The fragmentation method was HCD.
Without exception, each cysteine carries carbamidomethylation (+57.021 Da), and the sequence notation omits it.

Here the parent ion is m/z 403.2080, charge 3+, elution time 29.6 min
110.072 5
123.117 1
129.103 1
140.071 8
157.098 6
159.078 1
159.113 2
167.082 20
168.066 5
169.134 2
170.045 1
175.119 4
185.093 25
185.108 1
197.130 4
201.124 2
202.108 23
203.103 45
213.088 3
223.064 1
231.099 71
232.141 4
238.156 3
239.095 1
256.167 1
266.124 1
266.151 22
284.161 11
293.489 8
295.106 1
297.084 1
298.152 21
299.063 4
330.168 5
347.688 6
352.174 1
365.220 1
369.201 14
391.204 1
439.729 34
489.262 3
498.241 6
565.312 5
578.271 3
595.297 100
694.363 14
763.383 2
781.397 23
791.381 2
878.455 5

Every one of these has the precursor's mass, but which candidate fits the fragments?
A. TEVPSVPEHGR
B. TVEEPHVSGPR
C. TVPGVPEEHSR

Answer: A
Matched b and y ions by option: 15 for A, 5 for B and 2 for C.

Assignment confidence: 99%
Identified fragments: 175.119 -> y1 +R, 232.141 -> y2 +G, 369.201 -> y3 +H, 498.241 -> y4 +E, 595.297 -> y5 +P, 298.152 -> y5^2, 694.363 -> y6 +V, 347.688 -> y6^2, 781.397 -> y7 +S, 391.204 -> y7^2, 878.455 -> y8 +P, 439.729 -> y8^2, 293.489 -> y8^3, 489.262 -> y9^2 +V, 231.099 -> b2 +TE, 330.168 -> b3 +V, 352.174 -> y3-NH3, 578.271 -> y5-NH3, 763.383 -> y7-H2O, 213.088 -> b2-H2O, 203.103 -> a2, 157.098 -> internal PS-CO, 167.082 -> internal PS-H2O, 169.134 -> internal VP-CO, 185.093 -> internal PS, 197.130 -> internal VP, 266.151 -> internal VPS-H2O, 284.161 -> internal VPS, 110.072 -> imm. H